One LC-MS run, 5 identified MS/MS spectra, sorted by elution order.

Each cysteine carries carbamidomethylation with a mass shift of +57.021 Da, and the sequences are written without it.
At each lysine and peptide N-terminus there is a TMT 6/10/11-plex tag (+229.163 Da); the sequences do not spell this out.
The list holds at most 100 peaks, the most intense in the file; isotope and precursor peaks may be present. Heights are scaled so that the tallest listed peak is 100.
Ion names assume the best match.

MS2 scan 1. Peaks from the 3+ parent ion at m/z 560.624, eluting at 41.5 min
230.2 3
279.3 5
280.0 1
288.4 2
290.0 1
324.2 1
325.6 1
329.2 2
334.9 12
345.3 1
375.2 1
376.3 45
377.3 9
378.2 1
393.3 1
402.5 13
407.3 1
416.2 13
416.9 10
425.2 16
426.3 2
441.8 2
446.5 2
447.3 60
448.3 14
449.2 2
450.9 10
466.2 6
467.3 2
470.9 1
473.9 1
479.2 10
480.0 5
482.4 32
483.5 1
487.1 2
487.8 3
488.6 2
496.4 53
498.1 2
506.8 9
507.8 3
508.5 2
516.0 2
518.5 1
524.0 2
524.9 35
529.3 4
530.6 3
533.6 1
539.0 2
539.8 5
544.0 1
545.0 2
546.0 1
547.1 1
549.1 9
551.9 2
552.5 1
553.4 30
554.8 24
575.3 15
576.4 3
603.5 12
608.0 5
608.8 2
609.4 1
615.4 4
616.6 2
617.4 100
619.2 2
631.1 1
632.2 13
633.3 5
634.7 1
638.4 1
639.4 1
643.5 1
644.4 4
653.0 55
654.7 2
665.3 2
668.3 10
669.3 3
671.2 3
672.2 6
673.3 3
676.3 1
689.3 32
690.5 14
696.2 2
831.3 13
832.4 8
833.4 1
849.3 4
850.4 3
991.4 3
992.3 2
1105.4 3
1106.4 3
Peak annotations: b(4)^2 (334.9), y(1) (376.3), y(1)+i (377.3), b(5)^2 (416.2), y(6)^2 (425.2), y(2) (447.3), b(2) (466.2), b(2)+i (467.3), b(6)^2 (496.4), y(7)^2 (506.8), b(7)^2 (524.9), b(8)^2 or b(3) (553.4), p-18^3 (554.8), y(3) (575.3), y(3)+i (576.4), b(9)^2 (617.4), y(4) (632.2), y(4)+i (633.3), b(10)^2 (653.0), b(4) (668.3), b(4)+i (669.3), y(5) (689.3), y(5)+i (690.5), b(5) (831.3), b(5)+i (832.4), y(6) (849.3), y(6)+i (850.4), b(6) (991.4), b(6)+i (992.3), b(8) (1105.4)
Potential peptides:
1. VHSDYCGGQAK [very strong, 99%]
Explained intensity: 71%; Protein's organism: Paratrimastix pyriformis

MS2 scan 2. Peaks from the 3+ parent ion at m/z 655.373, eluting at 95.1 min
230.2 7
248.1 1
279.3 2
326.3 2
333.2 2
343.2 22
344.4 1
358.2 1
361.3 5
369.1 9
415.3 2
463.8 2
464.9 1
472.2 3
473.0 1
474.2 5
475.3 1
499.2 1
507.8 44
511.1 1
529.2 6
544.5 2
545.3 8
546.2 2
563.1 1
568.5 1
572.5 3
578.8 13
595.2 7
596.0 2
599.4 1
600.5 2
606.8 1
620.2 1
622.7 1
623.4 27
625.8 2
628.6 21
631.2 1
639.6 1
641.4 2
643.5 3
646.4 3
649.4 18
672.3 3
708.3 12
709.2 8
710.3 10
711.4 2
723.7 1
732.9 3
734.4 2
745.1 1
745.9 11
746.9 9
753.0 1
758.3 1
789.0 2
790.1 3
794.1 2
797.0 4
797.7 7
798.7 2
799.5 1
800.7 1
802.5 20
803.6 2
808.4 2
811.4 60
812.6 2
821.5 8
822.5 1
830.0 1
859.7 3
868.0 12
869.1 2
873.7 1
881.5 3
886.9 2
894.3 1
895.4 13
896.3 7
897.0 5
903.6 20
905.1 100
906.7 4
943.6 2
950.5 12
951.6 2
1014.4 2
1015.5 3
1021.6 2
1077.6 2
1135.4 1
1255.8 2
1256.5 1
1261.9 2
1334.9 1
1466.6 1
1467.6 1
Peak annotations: y(3)-17 (326.3), a(1) (333.2), y(3) (343.2), b(1) (361.3), b(2) (474.2), b(2)+i (475.3), y(7)^2 (507.8), b(3) (545.3), b(3)+i (546.2), y(8)^2 (572.5), p-18^3 (649.4), b(4) (708.3), y(10)^2 (710.3), y(11)^2 (745.9), y(12)^2 or b(10)-18^2 (802.5), b(10)^2 (811.4), b(5) (821.5), b(5)+i (822.5), b(12)^2 (895.4), b(6) (950.5), b(6)+i (951.6), y(7) (1014.4), b(7) (1021.6)
Potential peptides:
1. MLAYLEANKEPAR [very strong, 99%]
Explained intensity: 42%; Protein's organism: Paratrimastix pyriformis

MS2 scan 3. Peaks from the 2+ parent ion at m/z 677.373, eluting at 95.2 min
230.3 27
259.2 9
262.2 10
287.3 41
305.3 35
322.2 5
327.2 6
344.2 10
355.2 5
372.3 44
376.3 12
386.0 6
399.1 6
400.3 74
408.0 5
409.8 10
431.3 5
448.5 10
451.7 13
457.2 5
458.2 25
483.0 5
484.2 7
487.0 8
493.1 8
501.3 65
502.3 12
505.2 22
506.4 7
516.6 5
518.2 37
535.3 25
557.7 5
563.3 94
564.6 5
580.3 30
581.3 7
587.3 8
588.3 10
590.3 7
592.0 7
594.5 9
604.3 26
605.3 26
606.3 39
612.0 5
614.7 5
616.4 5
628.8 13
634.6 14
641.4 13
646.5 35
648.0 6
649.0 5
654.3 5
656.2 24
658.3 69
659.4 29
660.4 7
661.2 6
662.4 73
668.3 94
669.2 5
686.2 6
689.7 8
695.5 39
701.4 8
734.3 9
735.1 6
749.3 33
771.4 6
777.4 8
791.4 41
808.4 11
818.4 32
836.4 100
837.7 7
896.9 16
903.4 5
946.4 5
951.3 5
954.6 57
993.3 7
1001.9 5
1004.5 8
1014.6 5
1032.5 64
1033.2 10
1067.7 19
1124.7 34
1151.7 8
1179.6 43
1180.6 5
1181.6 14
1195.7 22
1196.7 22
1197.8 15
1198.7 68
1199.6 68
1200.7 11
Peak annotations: a(1) (259.2), b(1) (287.3), y(2) (322.2), a(2) (372.3), b(2) (400.3), y(4) (518.2), a(3) (535.3), b(3) (563.3), y(5)-18 (587.3), y(5)-17 (588.3), p-18^2 (668.3), b(5) (749.3), y(7) (791.4), b(6)-18 (818.4), b(6) (836.4), y(8) (954.6), b(8)-18 (1014.6), b(8) (1032.5), y(9) (1067.7), b(9) (1179.6), b(9)+i (1180.6)
Potential peptides:
1. GLYDASPVFR [very strong, 99%]
Explained intensity: 40%; Protein's organism: Paratrimastix pyriformis

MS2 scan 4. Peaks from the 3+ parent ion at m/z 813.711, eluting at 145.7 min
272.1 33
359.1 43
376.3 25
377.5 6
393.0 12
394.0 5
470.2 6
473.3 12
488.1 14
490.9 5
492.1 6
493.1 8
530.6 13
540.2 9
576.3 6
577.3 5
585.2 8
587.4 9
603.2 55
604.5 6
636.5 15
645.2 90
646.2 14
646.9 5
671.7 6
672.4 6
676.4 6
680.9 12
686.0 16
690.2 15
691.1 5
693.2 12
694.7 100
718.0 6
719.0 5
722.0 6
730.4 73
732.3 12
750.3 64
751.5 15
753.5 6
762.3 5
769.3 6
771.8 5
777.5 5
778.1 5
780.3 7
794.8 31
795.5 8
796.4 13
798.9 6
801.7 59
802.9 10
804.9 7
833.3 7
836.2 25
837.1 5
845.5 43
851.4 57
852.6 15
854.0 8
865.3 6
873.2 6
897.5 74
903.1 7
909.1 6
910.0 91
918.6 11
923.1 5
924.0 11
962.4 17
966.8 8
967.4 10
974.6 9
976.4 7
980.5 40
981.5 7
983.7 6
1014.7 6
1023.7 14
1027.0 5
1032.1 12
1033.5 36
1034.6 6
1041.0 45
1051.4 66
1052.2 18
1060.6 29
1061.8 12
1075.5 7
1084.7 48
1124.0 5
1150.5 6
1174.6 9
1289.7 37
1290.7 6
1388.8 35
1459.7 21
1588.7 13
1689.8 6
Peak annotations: y(2) (272.1), y(3) (359.1), y(4)-18 (470.2), y(4) (488.1), y(8)^2 (490.9), y(5)-18 (585.2), b(3) (587.4), y(5) (603.2), b(8)^2 (645.2), b(9)-18^2 (686.0), y(12)^2 (690.2), b(9)^2 (694.7), b(10)^2 (730.4), y(6)-18 or b(4)-18 (732.3), y(6) or b(4) (750.3), y(13)^2 (771.8), b(11)^2 (794.8), y(7)-18 (833.3), y(14)-18^2 or b(12)-18^2 (836.2), y(14)^2 or b(12)^2 (845.5), y(7) (851.4), y(7)+i (852.6), b(5) (897.5), b(13)-18^2 (910.0), y(8)-18 (962.4), b(14)-18^2 (967.4), y(8) (980.5), y(8)+i (981.5), b(15)-18^2 (1032.1), b(15)^2 (1041.0), y(9) (1051.4), b(6) (1060.6), b(16)-18^2 (1075.5), b(16)^2 (1084.7), b(17)-18^2 (1124.0), y(10) (1150.5), b(7) (1174.6), b(8) (1289.7), b(8)+i (1290.7), b(9) (1388.8), b(10) (1459.7), b(11) (1588.7)
Potential peptides:
1. IEDYFYNDVAETFDESPR [very strong, 99%]
Explained intensity: 70%; Protein's organism: Paratrimastix pyriformis

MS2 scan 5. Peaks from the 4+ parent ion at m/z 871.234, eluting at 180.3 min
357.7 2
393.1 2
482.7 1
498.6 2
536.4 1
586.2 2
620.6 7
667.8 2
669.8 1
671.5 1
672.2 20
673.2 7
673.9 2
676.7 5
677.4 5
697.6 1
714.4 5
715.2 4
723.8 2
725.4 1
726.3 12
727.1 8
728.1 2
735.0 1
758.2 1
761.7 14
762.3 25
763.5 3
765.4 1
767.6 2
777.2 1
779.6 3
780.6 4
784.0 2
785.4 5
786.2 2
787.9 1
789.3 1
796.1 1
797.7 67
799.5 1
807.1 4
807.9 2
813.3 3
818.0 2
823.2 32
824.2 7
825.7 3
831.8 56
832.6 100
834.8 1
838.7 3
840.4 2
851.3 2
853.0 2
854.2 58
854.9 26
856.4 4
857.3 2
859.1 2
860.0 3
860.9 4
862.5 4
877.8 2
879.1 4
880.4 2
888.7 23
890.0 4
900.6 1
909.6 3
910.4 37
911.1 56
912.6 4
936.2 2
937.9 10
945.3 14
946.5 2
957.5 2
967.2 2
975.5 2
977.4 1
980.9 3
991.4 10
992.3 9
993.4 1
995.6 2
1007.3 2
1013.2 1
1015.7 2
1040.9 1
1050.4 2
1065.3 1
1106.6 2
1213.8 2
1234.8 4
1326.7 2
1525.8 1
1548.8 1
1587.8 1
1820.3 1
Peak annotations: y(6) (672.2), y(6)+i (673.2), b(5) (714.4), b(12)^2 (726.3), b(13)^2 (762.3), y(7) (785.4), y(7)+i (786.2), b(14)^2 (797.7), y(17)-18^2 or y(17)-17^2 (823.2), y(17)^2 (831.8), b(15)^2 (854.2), y(8) (856.4), y(8)+i (857.3), y(18)^2 (888.7), b(16)^2 (910.4), y(19)^2 (945.3), b(8) (995.6)
Potential peptides:
1. SPTAQPALDELVAALLPPAPSAANTAIPSLAER [very strong, 99%]
Explained intensity: 48%; Protein's organism: Paratrimastix pyriformis

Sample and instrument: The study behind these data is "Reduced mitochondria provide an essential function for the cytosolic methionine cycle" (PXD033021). organism=Paratrimastix pyriformis. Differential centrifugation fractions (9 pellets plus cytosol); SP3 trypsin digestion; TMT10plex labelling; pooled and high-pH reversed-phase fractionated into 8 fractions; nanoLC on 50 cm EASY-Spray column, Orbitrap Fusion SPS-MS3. Experimental condition: material: cells; tmt channels: differential centrifugation subcellular fractions (LOPIT). Digest: trypsin. Precursors were fragmented using CID; instrument: Orbitrap Fusion. The fragment scans are low resolution (about ±0.5 m/z).